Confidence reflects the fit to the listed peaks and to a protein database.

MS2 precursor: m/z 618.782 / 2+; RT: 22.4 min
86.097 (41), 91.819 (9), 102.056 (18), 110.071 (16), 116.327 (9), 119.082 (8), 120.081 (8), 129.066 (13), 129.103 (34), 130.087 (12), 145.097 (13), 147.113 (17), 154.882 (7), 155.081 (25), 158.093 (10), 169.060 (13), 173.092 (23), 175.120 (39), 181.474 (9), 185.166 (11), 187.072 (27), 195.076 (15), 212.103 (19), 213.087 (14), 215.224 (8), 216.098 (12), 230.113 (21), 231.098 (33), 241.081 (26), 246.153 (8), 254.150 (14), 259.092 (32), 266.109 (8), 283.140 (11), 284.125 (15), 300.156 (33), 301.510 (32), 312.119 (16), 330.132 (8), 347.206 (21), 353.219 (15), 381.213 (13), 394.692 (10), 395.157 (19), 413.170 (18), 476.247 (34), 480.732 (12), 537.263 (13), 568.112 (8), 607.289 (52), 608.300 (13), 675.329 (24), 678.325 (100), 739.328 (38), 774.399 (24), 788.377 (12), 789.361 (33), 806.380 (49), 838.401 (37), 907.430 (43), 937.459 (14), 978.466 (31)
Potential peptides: {"EEATQAMETAR": 0.99}
Mods: none; Calculated mass: 1235.5452 Da; Bond coverage: 9 of 10; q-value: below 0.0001; Neutral mass: 1235.549 Da
Matched peaks: 102.056 [a1], 145.097 [AT-CO internal], 155.081 [AT-H2O internal], 158.093 [y1-NH3], 173.092 [AT internal], 175.120 [y1], 212.103 [TQ-H2O internal], 230.113 [TQ internal], 231.098 [a2], 241.081 [b2-H2O], 246.153 [y2], 259.092 [b2], 312.119 [b3-H2O], 330.132 [b3], 347.206 [y3], 394.692 [y7-H2O^2], 413.170 [b4-H2O], 476.247 [y4], 480.732 [y9-H2O^2], 607.289 [y5], 678.325 [y6], 788.377 [y7-H2O], 789.361 [y7-NH3], 806.380 [y7], 907.430 [y8], 978.466 [y9]

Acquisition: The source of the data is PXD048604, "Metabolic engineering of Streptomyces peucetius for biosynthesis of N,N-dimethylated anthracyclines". The sample was taken from Streptomyces peucetius subsp. caesius. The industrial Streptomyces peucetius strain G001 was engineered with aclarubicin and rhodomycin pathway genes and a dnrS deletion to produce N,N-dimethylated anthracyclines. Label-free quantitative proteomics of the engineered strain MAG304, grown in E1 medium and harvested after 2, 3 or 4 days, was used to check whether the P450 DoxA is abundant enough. Digestion enzyme: trypsin. The fragmentation method was HCD, and the measurements were made on Q Exactive HF.